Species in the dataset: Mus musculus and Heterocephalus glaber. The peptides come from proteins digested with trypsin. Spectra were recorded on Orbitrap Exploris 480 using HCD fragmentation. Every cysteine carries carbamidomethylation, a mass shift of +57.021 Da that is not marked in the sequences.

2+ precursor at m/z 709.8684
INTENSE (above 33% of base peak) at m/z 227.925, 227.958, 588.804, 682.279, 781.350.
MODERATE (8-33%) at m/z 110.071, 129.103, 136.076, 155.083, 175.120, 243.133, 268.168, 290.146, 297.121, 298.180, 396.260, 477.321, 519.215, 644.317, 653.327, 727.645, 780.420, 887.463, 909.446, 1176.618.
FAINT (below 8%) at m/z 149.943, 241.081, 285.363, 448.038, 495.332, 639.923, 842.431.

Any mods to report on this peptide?
No, nothing to report.

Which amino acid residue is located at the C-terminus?
Residue: arginine (R).

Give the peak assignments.
175.120 [y1], 290.146 [y2], 519.215 [y5], 682.279 [y6], 781.350 [y7], 909.446 [y8], 1176.618 [y11], 588.804 [y11²⁺], 653.327 [y12²⁺], 243.133 [b2], 644.317 [y12-H2O²⁺], 155.083 [internal PG], 268.168 [internal PGL], 396.260 [internal PGLK], 495.332 [internal PGLKV], 136.076 [immonium Y]

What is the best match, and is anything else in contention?
LEPGLKVYGGDDR (confidence 99%)

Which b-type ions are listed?
b2.